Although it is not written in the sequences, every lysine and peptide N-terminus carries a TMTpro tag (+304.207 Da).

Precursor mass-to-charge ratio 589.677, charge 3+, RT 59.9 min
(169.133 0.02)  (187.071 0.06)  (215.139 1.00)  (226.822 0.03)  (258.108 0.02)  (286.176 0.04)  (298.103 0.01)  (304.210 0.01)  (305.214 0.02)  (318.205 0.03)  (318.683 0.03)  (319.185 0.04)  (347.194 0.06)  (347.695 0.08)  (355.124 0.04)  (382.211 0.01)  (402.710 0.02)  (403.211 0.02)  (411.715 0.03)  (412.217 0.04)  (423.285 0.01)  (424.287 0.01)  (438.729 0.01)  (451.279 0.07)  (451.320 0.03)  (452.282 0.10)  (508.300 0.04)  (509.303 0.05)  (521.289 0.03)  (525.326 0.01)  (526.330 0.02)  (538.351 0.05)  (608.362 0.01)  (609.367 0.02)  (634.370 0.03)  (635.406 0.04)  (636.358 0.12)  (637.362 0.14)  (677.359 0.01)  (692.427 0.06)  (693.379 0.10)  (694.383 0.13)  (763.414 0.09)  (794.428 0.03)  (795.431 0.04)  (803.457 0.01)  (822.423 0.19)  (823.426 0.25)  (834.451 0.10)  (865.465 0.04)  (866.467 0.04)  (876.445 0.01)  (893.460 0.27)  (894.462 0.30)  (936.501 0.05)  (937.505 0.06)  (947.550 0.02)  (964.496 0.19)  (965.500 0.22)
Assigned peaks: 451.320 y1 +K | 538.351 y2 +S | 635.406 y3 +P | 318.205 y3^2 | 692.427 y4 +G | 521.289 b2 +ES | 634.370 b3 +L | 763.414 b4 +E | 834.451 b5 +A | 803.457 y5-17 | 305.214 whole tag
Rank 1: ESLEALQGPSK, 0.90
Chemical formula: C65[13C]14H133N15[15N]4O25
Monoisotopic mass: 1766.0071 Da
Explained intensity: 10%
Backbone bonds with an ion: 8 of 10
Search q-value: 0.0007
Protein match: Malate dehydrogenase (mdh, Q6MM15)
Protein positions: 307-317
Organism: Bdellovibrio bacteriovorus
Neutral mass: 1766.009 Da
Order not shown by the fragments: E1-S2, L6-Q7

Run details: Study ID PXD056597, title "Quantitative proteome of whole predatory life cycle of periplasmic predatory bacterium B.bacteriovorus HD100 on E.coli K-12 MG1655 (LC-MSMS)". Sampled organism(s): Bdellovibrio bacteriovorus HD100. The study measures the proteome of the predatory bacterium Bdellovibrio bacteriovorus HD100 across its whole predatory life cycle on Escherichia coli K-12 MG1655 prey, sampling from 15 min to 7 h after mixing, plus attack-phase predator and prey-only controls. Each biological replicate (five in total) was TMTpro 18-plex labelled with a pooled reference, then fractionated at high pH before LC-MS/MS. Recorded for this sample: strain: HD100 and K-12 MG1655; material: cell pellet; genotype: wild type; medium: Ca/HEPES buffer. For digestion, trypsin was used. Instrument of acquisition: Orbitrap Fusion Lumos.